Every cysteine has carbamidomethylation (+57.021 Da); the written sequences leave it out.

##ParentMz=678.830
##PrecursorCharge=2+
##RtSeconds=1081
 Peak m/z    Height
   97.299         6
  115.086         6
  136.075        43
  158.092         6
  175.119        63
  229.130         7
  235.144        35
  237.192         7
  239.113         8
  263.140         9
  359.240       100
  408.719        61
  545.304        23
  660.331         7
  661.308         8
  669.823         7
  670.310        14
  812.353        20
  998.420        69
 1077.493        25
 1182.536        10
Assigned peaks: {"y_1 +R": 175.119, "y_3 +LA": 359.240, "y_5 +AD": 545.304, "y_6 +D": 660.331, "y_7^2+ +R": 408.719, "b_2 +VY": 263.140, "b_6": 812.353, "b_8 +AD": 998.420, "b_10 +LA": 1182.536, "y_1-NH3": 158.092, "y_2-NH3": 229.130, "y_9-NH3": 1077.493, "a_2": 235.144, "prec-H2O^2+": 669.823, "imm. Y": 136.075}
Possible sequences:
  VYYDRDADLAR [99%]
Mods: none | Formula: C59H89N17O20 | Theoretical neutral mass: 1355.6470 Da | Share of listed intensity explained: 91% | From protein: Ketol-acid reductoisomerase (NADP(+)) (ilvC, B8GXW2) | Position in protein: 3-13 | Organism: Caulobacter vibrioides | Observed mass: 1355.645 Da

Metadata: Source species: Caulobacter vibrioides. The study maps protein interaction partners of the cell-division regulator DipM and its autolysin targets in Caulobacter crescentus by crosslinking co-immunoprecipitation and mass spectrometry. These runs belong to the SdpA-FLAG bait experiment, in which the FLAG-tagged lytic transglycosylase SdpA is compared with an untagged SdpA control strain. Sample conditions: strain: NA1000 derivative; material: cells; extract: anti-FLAG co-immunoprecipitation after formaldehyde crosslinking. Proteins were cut into peptides with trypsin. The peptide ions were fragmented by HCD; the mass spectrometer was Q Exactive Plus.